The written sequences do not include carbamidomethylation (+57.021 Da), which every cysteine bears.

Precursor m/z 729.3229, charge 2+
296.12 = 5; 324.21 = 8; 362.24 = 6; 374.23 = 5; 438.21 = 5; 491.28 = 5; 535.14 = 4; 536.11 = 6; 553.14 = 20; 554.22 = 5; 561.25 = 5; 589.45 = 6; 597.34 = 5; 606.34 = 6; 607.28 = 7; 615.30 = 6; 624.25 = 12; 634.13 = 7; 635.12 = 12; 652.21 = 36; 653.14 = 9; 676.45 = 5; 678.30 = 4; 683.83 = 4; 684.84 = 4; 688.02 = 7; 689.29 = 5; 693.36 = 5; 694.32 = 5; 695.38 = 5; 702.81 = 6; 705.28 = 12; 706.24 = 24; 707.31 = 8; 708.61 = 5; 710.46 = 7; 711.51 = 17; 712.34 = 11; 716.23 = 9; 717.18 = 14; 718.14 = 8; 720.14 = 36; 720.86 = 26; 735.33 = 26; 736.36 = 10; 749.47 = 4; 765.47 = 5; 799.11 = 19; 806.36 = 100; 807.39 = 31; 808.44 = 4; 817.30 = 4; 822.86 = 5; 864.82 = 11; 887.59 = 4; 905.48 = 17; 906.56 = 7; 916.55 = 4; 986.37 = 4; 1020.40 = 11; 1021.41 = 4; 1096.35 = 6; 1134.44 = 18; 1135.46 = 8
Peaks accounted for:
* 362.24 = y3 +SQK
* 491.28 = y4 +E
* 735.33 = y6 +PF
* 806.36 = y7 +A
* 905.48 = y8 +V
* 1020.40 = y9 +D
* 1134.44 = y10 +N
* 324.21 = b2 +CY
* 438.21 = b3 +N
* 553.14 = b4 +D
* 652.21 = b5 +V
* 1096.35 = b9
* 535.14 = b4-H2O
* 536.11 = b4-NH3
* 634.13 = b5-H2O
* 635.12 = b5-NH3
* 705.28 = b6-H2O
* 706.24 = b6-NH3
* 296.12 = a2
* 624.25 = a5
* 720.14 = parent-H2O++
* 554.22 = b4 isotope
* 653.14 = b5 isotope
* 707.31 = b6-NH3 isotope
* 736.36 = y6 isotope
* 807.39 = y7 isotope
* 906.56 = y8 isotope
* 1021.41 = y9 isotope
* 1135.46 = y10 isotope
Possible peptides:
1) CYNDVAPFESQK, almost certain, 99%
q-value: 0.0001; Observed mass: 1456.631 Da; Residues the ladder does not order: C1-Y2, P7-F8, S10-K12

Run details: This one is from Magallana gigas. Experimental condition: material: gill mitochondria; extract: phosphoprotein-enriched mitochondrial proteins. Cleaved with trypsin. Fragment tolerance: 0.5 m/z.